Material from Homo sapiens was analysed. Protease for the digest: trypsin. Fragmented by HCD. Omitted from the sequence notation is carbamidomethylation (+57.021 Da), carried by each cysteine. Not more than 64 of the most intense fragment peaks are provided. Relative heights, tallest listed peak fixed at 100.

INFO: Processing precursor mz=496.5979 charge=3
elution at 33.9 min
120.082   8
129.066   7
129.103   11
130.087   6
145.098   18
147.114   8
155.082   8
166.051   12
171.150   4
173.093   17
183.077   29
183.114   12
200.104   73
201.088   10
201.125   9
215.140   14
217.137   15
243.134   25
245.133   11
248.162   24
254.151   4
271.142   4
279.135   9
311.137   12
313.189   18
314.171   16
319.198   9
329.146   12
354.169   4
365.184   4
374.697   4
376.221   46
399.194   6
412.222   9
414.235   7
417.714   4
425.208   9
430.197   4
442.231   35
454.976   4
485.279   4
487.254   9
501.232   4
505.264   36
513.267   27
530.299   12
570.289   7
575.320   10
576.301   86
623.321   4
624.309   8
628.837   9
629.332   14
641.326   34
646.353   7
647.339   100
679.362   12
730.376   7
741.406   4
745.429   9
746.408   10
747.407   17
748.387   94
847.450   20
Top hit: AQLEAQVTAAQ(deam)GATK
ID confidence: secure
Chemical formula: C62H106N18O24; Calculated mass: 1486.7627 Da; Precursor error: +6.1 ppm; Matched intensity: 80%; Backbone bonds with an ion: 13 of 14; Protein's organism: Homo sapiens; Neutral mass: 1486.772 Da
Fragment matches:
mz,ion
129.066,GA internal
129.103,y1-H2O
130.087,y1-NH3
145.098,TA-CO internal
147.114,y1
155.082,TA-H2O internal
173.093,TA internal
183.077,b2-NH3
183.114,VT-H2O internal
200.104,b2
201.088,EA internal
201.125,VT internal
215.140,LE-CO internal
243.134,LE internal
248.162,y2
311.137,EAQ-H2O internal
313.189,b3
314.171,LEA internal
319.198,y3
329.146,EAQ internal
374.697,y8^2+
376.221,y4
414.235,a4
425.208,b4-NH3
442.231,b4
487.254,y5-H2O
505.264,y5
513.267,b5
576.301,y6
623.321,b6-H2O
629.332,y7-H2O
641.326,b6
647.339,y7
730.376,y8-H2O
748.387,y8
847.450,y9